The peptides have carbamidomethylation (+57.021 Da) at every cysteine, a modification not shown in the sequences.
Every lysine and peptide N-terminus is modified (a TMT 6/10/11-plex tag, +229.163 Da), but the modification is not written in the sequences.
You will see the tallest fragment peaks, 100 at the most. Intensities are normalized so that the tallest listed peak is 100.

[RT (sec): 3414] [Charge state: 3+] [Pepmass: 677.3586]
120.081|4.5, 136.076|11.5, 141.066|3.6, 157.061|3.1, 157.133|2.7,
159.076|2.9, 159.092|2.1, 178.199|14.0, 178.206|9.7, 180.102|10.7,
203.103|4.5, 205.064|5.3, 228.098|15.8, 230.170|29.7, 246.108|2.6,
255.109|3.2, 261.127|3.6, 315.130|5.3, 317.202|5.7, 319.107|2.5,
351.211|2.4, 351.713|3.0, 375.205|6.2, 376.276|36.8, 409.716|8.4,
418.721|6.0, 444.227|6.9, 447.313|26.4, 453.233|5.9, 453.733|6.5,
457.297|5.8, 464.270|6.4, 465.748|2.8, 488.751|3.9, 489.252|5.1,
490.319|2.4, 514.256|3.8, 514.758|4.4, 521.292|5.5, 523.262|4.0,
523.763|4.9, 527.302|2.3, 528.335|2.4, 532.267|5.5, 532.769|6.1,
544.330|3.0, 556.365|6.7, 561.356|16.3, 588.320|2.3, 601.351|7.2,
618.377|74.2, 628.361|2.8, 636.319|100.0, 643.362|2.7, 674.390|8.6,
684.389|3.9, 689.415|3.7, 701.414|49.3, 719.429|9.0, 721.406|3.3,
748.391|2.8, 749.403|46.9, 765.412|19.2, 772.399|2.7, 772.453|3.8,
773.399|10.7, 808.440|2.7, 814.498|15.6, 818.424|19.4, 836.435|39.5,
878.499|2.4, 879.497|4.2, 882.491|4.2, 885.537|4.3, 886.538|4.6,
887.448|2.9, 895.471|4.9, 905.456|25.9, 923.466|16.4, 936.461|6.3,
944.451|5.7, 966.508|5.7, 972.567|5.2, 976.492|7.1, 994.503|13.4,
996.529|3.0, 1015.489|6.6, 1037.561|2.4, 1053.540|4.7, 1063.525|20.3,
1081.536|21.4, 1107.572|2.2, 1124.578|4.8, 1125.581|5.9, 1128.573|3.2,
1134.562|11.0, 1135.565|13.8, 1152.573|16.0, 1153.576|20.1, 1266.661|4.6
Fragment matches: y1 376.276; y2 447.313; y3 561.356; y4 618.377; y5 765.412; y6 878.499; b1 317.202; b2 464.270; b3 521.292; b4 636.319; b5 749.403; b6 836.435; b7 923.466; b8 994.503; b9 1081.536; b10 1152.573; y3-NH3 544.330; y4-NH3 601.351; y5-CH4SO 701.414; y5-NH3 748.391; y6-CH4SO 814.498; y7-CH4SO 885.537; y8-CH4SO 972.567; b6-H2O 818.424; b7-H2O 905.456; b8-H2O 976.492; b9-H2O 1063.525; b10-H2O 1134.562; a5 721.406; a6 808.440; a7 895.471; a8 966.508; a9 1053.540; a10 1124.578; int(SA-H2O) 141.066; int(SA) 159.076; int(M[Oxidation]G) 205.064; int(SSA-H2O) 228.098; int(SSA) 246.108; int(IM[Oxidation]) 261.127; int(M[Oxidation]GN) 319.107; F immonium 120.081; whole tag 230.170; y7-CH4SO 13C 886.538; a10 13C 1125.581; b10-H2O 13C 1135.565; b10 13C 1153.576
Best candidate: SFGDLSSASAIM[Oxidation]GNAK
Probability correct: 0.99
Modified residues: oxidation on M12 | Theoretical neutral mass: 2029.0556 Da | Bonds covered: 15 of 15 | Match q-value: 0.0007 | Neutral mass: 2029.054 Da | Termini: one end was not made by the enzyme | Residues the ladder does not order: none

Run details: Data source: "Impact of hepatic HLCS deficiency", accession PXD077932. Taxonomy: Mus musculus. Sample details: run type: fraction series; material: liver; genotype: Hlcs floxed; time: 24 h fasted; tmt mix: eGFP-injected control and iCre-injected Hlcs liver knockout; fraction: 7. The proteins underwent trypsin digestion. Spectra were recorded on Orbitrap Fusion Lumos using HCD fragmentation.